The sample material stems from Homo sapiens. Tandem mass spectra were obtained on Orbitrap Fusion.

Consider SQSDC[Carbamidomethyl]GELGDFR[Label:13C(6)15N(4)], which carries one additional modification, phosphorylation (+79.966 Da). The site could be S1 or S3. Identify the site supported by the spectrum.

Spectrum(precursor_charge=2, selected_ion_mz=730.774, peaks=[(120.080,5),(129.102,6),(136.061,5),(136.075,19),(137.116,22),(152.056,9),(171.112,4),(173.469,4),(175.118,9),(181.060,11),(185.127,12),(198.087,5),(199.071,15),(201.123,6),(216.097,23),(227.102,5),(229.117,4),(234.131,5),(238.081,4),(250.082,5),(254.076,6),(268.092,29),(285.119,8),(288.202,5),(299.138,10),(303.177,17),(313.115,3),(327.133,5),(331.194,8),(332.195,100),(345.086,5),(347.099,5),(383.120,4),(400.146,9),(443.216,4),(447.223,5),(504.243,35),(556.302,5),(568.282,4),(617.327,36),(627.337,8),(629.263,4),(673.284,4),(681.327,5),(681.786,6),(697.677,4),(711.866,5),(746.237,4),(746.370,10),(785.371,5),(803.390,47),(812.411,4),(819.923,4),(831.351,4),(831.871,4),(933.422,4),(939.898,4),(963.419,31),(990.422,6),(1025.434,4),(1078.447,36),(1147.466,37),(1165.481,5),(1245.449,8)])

Looking at b2 at 216.097 and y10 at 1245.449, the match is with S3, not with S1. The modification lies on S3, hence SQS[Phospho]DC[Carbamidomethyl]GELGDFR[Label:13C(6)15N(4)].

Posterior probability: 99%
Identified fragments:
ion	m/z
y1	185.127
y2	332.195
y3	447.223
y4	504.243
y5	617.327
y6	746.370
y7	803.390
y8	963.419
y9	1078.447
y10	1245.449
b2	216.097
y10-H3PO4	1147.466
b2-H2O	198.087
b2-NH3	199.071
b3-H3PO4	285.119
b4-H3PO4	400.146
b7-H3PO4	746.237
precursor-H3PO4(2+)	681.786
int. LG	171.112
int. C[Carbamidomethyl]GE	347.099
imm. F	120.080